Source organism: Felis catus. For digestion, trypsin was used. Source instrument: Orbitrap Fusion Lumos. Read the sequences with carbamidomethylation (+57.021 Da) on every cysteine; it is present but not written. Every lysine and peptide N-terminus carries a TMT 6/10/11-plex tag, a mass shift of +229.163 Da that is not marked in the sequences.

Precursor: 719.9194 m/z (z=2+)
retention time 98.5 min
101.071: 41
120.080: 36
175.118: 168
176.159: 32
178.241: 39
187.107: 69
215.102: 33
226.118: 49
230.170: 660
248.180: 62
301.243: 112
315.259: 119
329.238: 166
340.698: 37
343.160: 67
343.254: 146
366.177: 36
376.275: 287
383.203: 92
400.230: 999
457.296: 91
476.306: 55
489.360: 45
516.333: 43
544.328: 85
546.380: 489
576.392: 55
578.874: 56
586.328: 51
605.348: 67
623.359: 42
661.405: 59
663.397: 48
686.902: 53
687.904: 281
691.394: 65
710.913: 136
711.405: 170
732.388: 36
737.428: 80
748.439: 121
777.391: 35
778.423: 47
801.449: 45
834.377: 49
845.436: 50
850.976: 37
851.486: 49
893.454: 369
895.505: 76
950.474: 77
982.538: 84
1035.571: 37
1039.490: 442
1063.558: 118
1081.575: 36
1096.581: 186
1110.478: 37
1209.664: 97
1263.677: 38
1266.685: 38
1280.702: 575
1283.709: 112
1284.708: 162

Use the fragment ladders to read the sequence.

Taking the precursor at m/z 719.9194 with its charge of 2+, we get a neutral mass of 1437.824 Da.

The y-ion series, read from the C-terminus, with a start of 19.018 (water plus a proton):
y1 376.275: +357.257 = K(+229.16)
y2 489.360: +113.085 = L/I
y3 546.380: +57.020 = G
y4 661.405: +115.025 = D
y5 748.439: +87.034 = S
y6 895.505: +147.066 = F
y7 982.538: +87.033 = S
y8 1096.581: +114.043 = N
Remaining mass between the last y ion and MH+: 342.25 = L/I with the terminal +229.16

b ions: N-terminus first, starting mass one proton (1.007):
b1 343.254: +342.247 = L/I with the terminal +229.16
b2 457.296: +114.042 = N
b3 544.328: +87.032 = S
b4 691.394: +147.066 = F
b5 778.423: +87.029 = S
b6 893.454: +115.031 = D
b7 950.474: +57.020 = G
b8 1063.558: +113.084 = L/I
Between the last b ion and the whole peptide (MH+ - H2O): 357.26 = K(+229.16)

The spectrum is assigned to LNSFSDGLK, calculated mass 1437.823 Da. Caveat: nothing in these steps tells L from I.

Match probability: 0.99
Annotated peaks:
tag ion: 230.170
y3: 546.380
b6: 893.454
y1: 376.275
y8: 1096.581
parent-NH3++: 711.405
b1: 343.254
parent-H2O++: 710.913
y5: 748.439
a1: 315.259
b8: 1063.558
b2: 457.296
b3: 544.328
y7: 982.538
b7: 950.474
y6: 895.505
b4: 691.394
y4: 661.405
a4: 663.397
b5: 778.423
y2: 489.360
a3: 516.333
a8: 1035.571
imm. F: 120.080